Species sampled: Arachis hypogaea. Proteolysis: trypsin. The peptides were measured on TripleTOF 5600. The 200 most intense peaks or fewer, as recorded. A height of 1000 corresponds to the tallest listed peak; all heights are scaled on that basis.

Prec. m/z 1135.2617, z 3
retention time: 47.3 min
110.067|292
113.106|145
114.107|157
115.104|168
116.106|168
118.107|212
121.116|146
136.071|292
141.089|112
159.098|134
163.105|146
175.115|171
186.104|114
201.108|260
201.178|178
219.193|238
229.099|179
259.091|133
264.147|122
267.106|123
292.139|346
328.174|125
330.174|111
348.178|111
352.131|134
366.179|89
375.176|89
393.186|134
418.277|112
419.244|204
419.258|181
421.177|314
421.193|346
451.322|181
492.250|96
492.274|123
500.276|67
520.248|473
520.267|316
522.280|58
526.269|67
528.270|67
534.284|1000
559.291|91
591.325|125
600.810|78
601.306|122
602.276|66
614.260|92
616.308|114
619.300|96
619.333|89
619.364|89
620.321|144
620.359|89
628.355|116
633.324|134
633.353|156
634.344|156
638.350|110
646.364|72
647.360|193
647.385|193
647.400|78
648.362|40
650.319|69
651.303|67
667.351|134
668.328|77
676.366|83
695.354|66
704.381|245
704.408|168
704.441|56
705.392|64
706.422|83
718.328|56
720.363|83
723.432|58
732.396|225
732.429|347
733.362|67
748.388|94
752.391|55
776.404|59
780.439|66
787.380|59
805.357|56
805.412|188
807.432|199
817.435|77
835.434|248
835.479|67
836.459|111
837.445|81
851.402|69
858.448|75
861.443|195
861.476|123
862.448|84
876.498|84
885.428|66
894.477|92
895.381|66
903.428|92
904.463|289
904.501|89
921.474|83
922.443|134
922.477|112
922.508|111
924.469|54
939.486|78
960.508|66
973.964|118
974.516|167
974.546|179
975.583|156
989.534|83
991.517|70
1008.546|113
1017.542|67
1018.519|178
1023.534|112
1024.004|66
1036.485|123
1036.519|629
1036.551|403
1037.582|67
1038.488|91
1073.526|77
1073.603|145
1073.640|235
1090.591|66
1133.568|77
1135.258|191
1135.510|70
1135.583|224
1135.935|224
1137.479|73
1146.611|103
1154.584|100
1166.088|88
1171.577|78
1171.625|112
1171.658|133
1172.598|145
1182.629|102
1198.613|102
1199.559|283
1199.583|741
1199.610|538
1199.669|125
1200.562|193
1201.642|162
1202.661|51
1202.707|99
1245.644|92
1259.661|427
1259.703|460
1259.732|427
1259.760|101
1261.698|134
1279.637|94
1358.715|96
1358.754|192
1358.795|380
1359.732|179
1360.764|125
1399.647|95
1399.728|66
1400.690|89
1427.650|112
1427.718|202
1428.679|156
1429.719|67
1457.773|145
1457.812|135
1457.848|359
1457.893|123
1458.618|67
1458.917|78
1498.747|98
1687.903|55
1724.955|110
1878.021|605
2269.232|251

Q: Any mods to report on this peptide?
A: Yes. To be listed: an iTRAQ 8-plex tag on the N-terminus.

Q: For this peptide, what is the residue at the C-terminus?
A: It is arginine (R).

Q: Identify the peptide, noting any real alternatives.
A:
* [+304.2054]-NDLGMSNYPMVPGHEVVGEVLEVGSNVTR, high

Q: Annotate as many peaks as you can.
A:
534.284: b(2)
1036.519: b(7)
1259.661: y(12)
292.139: internal PGH
904.463: b(6)-H2O
1199.559: b(8)
835.434: b(5)
704.381: b(4)
732.396: y(7)
118.107: reporter
807.432: a(5)
861.443: y(8)
647.360: b(3)
1358.754: y(13)
419.258: b(1)
115.104: reporter
116.106: reporter
974.516: y(9)
114.107: reporter
121.116: reporter
113.106: reporter
1073.603: y(10)
1457.812: y(14)
633.324: y(6)
973.964: b(15)^2+
616.308: y(6)-NH3
922.477: b(6)
1427.650: b(10)
619.300: internal PMVPGH
559.291: y(5)-NH3
619.364: a(3)
366.179: internal HEV
862.448: y(8) isotope
1171.577: a(8)
939.486: y(18)^2+
817.435: b(5)-H2O
1202.661: y(11)
648.362: b(3) isotope